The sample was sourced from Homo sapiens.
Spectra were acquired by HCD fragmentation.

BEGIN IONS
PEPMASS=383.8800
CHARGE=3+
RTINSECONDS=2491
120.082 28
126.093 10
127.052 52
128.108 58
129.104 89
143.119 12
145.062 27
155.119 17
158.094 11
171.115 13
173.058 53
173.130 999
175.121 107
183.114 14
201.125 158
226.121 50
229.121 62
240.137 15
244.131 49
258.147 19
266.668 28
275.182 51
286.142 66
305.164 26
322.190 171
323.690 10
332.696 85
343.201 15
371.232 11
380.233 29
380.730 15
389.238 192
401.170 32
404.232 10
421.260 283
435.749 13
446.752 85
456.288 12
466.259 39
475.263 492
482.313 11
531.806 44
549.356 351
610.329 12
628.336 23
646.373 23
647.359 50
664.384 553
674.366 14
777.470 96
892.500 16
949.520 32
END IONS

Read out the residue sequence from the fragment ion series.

Precursor at m/z 383.8800 and 3+, hence neutral mass 1148.618 Da.

y ions read from the C-terminal end; the starting point is water plus a proton (19.018):
y1 175.121: +156.103 = R
y2 322.190: +147.069 = F
y3 421.260: +99.070 = V
y4 549.356: +128.096 = K
y5 664.384: +115.028 = D
y6 777.470: +113.086 = L/I
y7 892.500: +115.030 = D
y8 949.520: +57.020 = G
How far from the last y ion to MH+? 200.11 = a gap consistent with L/I + S, or T + V

b series | from N-terminus | start H+ (1.007):
b2 201.125: +200.118 = a gap consistent with L/I + S, or T + V
b3 258.147: +57.022 = G

Result: [200.118 Da]GDLDKVFR, incomplete where a mass is shown. L is written for L/I.

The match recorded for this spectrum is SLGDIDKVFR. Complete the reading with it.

SL weighs 200.116, for the gap of 200.118.
Its calculated mass is 1148.619 Da, and the precursor gives 1148.618.

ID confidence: 0.90
Ion assignments: 120.082 = immonium F; 143.119 = internal-LG-CO; 145.062 = internal-GD-CO; 158.094 = y1-NH3+; 171.115 = internal-LG; 173.058 = internal-GD; 173.130 = a2+; 175.121 = y1+; 183.114 = b2-H2O+; 201.125 = b2+; 229.121 = internal-DI; 240.137 = b3-H2O+; 244.131 = internal-DK; 258.147 = b3+; 266.668 = y4-NH3++; 275.182 = y4++; 286.142 = internal-LGD; 305.164 = y2-NH3+; 322.190 = y2+; 323.690 = y5-H2O++; 332.696 = y5++; 343.201 = internal-DKV; 380.233 = y6-H2O++; 389.238 = y6++; 401.170 = internal-GDID; 404.232 = y3-NH3+; 421.260 = y3+; 446.752 = y7++; 456.288 = internal-IDKV; 466.259 = y8-H2O++; 475.263 = y8++; 531.806 = y9++; 549.356 = y4+; 646.373 = y5-H2O+; 647.359 = y5-NH3+; 664.384 = y5+; 777.470 = y6+; 892.500 = y7+; 949.520 = y8+